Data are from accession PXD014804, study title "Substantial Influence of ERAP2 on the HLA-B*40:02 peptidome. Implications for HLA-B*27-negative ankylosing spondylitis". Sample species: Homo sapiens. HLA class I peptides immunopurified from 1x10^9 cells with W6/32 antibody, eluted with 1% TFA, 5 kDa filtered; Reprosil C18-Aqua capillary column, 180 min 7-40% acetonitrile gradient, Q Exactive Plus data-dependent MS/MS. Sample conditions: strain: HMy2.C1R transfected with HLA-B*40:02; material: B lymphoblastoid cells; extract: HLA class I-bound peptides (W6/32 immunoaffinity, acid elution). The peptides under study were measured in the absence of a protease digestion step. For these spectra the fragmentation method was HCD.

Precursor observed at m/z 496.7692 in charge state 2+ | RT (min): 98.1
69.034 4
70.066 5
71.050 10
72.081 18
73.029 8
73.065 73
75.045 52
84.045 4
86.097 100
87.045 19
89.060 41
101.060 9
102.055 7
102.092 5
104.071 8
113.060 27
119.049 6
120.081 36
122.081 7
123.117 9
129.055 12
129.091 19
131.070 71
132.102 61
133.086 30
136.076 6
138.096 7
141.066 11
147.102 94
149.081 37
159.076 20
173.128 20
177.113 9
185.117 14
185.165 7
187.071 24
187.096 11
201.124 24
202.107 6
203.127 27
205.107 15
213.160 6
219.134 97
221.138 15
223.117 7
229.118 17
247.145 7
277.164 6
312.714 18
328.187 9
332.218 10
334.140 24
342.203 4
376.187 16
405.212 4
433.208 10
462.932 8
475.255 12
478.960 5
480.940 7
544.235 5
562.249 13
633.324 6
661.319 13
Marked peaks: 72.081 = Imm-V, 84.045 = Imm-E-H2O, 86.097 = Imm-L/I, 102.055 = Imm-E, 120.081 = Imm-F, 132.102 = y1, 159.076 = a2, 187.071 = b2, 201.124 = y2-H2O, 219.134 = y2, 328.187 = int(VEV), 332.218 = y3, 334.140 = b3, 342.203 = int(EVI), 376.187 = int(EFV), 405.212 = a4, 433.208 = b4, 475.255 = int(FVEV), 544.235 = b5-H2O, 562.249 = b5, 633.324 = a6, 661.319 = b6
Top candidate: GEFVEVISL - secure
PTMs: none
Formula: C46H73N9O15
Monoisotopic mass: 991.5226 Da
Error: +1.2 ppm
Bonds covered: 7 of 8
Protein's organism: Homo sapiens
Observed mass: 991.524 Da
Order taken from the database: G1-E2